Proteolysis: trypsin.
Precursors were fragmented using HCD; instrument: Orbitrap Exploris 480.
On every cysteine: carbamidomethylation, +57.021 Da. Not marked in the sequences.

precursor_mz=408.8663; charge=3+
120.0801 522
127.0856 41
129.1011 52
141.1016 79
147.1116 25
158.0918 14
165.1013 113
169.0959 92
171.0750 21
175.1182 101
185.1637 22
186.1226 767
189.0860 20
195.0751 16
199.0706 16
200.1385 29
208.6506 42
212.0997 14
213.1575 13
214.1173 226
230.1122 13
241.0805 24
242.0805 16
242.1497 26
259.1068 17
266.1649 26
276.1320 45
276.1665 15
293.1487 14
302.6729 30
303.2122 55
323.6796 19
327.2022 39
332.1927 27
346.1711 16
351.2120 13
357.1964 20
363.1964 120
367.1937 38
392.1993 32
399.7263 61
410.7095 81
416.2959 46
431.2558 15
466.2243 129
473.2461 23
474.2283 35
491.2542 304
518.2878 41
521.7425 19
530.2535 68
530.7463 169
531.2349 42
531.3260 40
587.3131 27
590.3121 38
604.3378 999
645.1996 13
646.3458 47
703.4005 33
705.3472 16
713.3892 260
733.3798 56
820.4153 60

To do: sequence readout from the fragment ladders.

With a charge of 3+, the precursor at m/z 408.8663 amounts to 1223.577 Da as a neutral molecule.

From a start of water plus a proton (19.018), the y ions read from the C-terminal end:
y1 175.1182: +156.1004 = R
y2 303.2122: +128.0940 = K
y3 416.2959: +113.0837 = L/I
y4 531.3260: +115.0301 = D
y5 646.3458: +115.0198 = D
y6 733.3798: +87.0340 = S
y7 820.4153: +87.0355 = S
Whole peptide (MH+) minus the last y ion: 404.17 = a stretch of undetermined residues

Sequence with mass gaps: (404.17 Da)SSDDLKR. L stands for leucine or isoleucine, which have the same mass.

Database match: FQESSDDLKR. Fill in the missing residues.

404.17 = FQE (calculated 404.170)
The peptide's calculated mass is 1223.578 Da.

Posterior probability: 0.99
Assigned peaks: Imm-F 120.0801; y1-NH3+ 158.0918; y1+ 175.1182; y3-NH3++ 200.1385; y3++ 208.6506; b2-NH3+ 259.1068; y4++ 266.1649; b2+ 276.1320; y2+ 303.2122; y5++ 323.6796; y6++ 367.1937; y7++ 410.7095; y3+ 416.2959; y8-H2O++ 466.2243; y9-H2O++ 530.2535; y9-NH3++ 530.7463; y4+ 531.3260; y5+ 646.3458; y6+ 733.3798; y7+ 820.4153